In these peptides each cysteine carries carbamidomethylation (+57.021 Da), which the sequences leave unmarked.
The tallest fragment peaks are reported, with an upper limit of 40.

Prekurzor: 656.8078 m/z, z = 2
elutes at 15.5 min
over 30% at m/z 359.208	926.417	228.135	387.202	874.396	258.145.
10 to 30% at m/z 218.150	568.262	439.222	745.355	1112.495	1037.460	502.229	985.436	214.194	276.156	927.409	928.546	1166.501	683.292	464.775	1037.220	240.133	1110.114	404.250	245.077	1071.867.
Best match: K[Lactyl]WDKDEYEK
ID confidence: 0.75
Alternative assignments: anything else 0.25
Measured neutral mass: 1311.601 Da
Identified fragments: y2 = 276.156, y3 = 439.222, y4 = 568.262, y5 = 683.292, y7 = 926.417, y8 = 1112.495, b2 = 387.202, b3 = 502.229, b5 = 745.355, b6 = 874.396, b7 = 1037.460, b8 = 1166.501, y2-18 = 258.145, a2 = 359.208, int(DE) = 245.077

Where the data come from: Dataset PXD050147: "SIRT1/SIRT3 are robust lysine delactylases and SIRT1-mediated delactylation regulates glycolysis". The sample derives from Homo sapiens. Sample details: strain: HepG2; material: cells; health: hepatoblastoma; genotype: SIRT1 knockout; extract: lysine lactylation peptide enrichment (pan anti-Kla). The peptides come from proteins digested with trypsin. Fragmentation was carried out by HCD, with Q Exactive HF as the instrument.